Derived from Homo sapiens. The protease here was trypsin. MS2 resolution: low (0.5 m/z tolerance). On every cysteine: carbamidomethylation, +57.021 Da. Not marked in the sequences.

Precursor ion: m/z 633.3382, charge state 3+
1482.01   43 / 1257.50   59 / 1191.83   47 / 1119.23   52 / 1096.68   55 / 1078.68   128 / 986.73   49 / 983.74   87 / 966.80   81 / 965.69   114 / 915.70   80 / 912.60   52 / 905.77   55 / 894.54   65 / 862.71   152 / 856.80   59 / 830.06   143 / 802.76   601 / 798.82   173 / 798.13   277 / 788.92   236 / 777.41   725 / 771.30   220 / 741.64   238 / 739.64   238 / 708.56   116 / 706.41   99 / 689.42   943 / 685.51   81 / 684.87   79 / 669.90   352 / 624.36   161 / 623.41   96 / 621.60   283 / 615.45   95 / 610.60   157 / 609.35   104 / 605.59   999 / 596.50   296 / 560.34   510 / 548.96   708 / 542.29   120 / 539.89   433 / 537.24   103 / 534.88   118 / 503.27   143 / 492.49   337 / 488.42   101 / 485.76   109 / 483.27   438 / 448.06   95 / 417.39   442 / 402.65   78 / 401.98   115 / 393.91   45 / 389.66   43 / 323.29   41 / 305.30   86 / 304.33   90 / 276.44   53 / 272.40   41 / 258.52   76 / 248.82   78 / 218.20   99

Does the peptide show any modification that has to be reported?
Yes. On the peptide: methylation on E12.

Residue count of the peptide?
15 residues.

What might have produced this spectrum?
1. EQLRQEQALLEE(+14.02)IER, probability 90%

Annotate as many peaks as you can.
ion	m/z
y2	304.33
y6(2+)	401.98
y3	417.39
b7-H2O(2+)	448.06
b8-H2O(2+)	483.27
b8(2+)	492.49
b9-H2O(2+)	539.89
b9(2+)	548.96
y4	560.34
b10-H2O(2+)	596.50
b10(2+)	605.59
b11(2+)	669.90
y5	689.42
b12(2+)	741.64
b13-H2O(2+)	788.92
b13(2+)	798.13
y6	802.76
b14(2+)	862.71
b7-H2O	894.54
b7	912.60
y7	915.70
b8	983.74
y8	986.73
b9-H2O	1078.68
b9	1096.68
b10-H2O	1191.83
b12	1482.01

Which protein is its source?
Plectin (PLEC, Q15149), residues 1383 to 1397.

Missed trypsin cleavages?
No cut occurred after R4, so the count is 1.